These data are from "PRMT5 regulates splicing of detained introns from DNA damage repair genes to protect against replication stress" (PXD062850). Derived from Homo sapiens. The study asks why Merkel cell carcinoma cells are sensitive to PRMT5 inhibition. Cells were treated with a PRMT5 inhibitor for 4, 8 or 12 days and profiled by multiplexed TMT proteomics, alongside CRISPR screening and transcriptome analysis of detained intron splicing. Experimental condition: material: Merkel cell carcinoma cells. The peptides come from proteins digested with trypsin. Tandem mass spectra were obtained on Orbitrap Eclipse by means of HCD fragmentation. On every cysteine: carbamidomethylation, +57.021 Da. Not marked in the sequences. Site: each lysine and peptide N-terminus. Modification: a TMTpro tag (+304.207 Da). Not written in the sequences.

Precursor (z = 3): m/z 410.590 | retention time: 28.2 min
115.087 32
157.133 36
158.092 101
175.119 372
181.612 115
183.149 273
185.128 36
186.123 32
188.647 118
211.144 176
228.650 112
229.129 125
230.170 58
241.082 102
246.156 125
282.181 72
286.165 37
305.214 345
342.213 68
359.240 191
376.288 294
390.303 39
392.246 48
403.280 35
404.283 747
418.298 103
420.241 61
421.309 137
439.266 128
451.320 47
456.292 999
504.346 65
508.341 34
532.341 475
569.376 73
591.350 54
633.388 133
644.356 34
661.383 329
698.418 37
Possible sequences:
1. VQELPLAR, 99%
Formula: C49[13C]7H97N13[15N]2O15
Monoisotopic mass: 1228.7464 Da
Share of listed intensity explained: 84%
Cleavages seen: 7 of 7
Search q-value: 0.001
Protein match: Nuclear transcription factor Y subunit gamma (NFYC, Q13952)
Position in protein: 40-47
Species: Homo sapiens
Neutral mass: 1228.748 Da
Residues whose order the peaks leave open: none
Fragment matches:
115.087 32 ?
157.133 36 int. LA-CO
158.092 101 y1-NH3
175.119 372 y1
181.612 115 ?
183.149 273 int. LP-CO
185.128 36 int. LA
186.123 32 ?
188.647 118 ?
211.144 176 int. LP
228.650 112 y4++
229.129 125 y2-NH3
230.170 58 ?
241.082 102 ?
246.156 125 y2
282.181 72 int. PLA
286.165 37 ?
305.214 345 tag ion
342.213 68 y3-NH3
359.240 191 y3
376.288 294 a1
390.303 39 ?
392.246 48 ?
403.280 35 ?
404.283 747 b1
418.298 103 ?
420.241 61 ?
421.309 137 ?
439.266 128 y4-NH3
451.320 47 ?
456.292 999 y4
504.346 65 a2
508.341 34 ?
532.341 475 b2
569.376 73 y5
591.350 54 ?
633.388 133 a3
644.356 34 b3-NH3
661.383 329 b3
698.418 37 y6